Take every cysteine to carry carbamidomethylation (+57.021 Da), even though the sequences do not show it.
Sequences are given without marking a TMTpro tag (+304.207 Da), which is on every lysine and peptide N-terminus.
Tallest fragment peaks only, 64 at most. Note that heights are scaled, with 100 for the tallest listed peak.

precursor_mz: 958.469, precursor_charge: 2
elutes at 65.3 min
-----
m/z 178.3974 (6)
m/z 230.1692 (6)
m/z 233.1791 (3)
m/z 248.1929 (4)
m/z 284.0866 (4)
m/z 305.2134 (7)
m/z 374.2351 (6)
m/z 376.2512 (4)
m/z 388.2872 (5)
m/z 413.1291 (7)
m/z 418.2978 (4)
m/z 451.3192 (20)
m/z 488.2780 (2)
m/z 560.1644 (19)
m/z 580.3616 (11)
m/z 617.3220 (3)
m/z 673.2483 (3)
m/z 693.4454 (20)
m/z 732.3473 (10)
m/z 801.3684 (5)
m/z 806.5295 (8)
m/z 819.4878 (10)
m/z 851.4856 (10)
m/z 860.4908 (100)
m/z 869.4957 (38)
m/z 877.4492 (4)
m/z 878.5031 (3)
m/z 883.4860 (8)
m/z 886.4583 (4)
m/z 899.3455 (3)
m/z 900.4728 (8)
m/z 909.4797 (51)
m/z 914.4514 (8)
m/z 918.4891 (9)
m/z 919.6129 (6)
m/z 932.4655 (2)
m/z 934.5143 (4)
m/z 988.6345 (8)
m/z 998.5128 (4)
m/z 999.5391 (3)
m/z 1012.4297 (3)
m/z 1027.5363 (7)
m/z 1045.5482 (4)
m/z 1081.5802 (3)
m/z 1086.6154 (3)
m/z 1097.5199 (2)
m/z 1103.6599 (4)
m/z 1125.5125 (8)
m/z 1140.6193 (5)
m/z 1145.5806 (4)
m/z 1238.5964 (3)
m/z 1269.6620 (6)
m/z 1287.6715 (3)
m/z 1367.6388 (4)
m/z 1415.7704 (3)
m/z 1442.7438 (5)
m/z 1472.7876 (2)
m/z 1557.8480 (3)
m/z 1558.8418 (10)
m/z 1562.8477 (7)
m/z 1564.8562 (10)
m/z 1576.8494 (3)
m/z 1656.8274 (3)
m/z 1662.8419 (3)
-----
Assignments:
909.48 precursor-98^2+
693.45 y3
451.32 y1
580.36 y2
732.35 b4-98
806.53 y4
988.63 y6-98
1125.51 b7-98
305.21 tag ion
919.61 y5
1103.66 y7-98
1367.64 b9-98
1086.62 y6
617.32 b3-98
1238.60 b8-98
1012.43 b6-98
899.35 b5-98
488.28 b2-98
Likeliest peptide: S[Phospho]NEDS[Phospho]LILEK, 99%
Modifications: phosphorylation on S1 and phosphorylation on S5
Matched intensity: 32%
Source protein: PHD finger protein 14 (PHF14, O94880)

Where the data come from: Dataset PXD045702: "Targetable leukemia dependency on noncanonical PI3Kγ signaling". This sample is of Homo sapiens origin. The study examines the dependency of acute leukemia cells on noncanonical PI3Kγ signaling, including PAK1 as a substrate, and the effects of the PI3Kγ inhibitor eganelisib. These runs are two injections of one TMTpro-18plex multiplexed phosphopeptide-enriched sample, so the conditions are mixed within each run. Sample conditions: extract: phosphopeptide enrichment (Fe-NTA). enzyme=trypsin. Fragmentation: HCD; instrument: Orbitrap Fusion Lumos.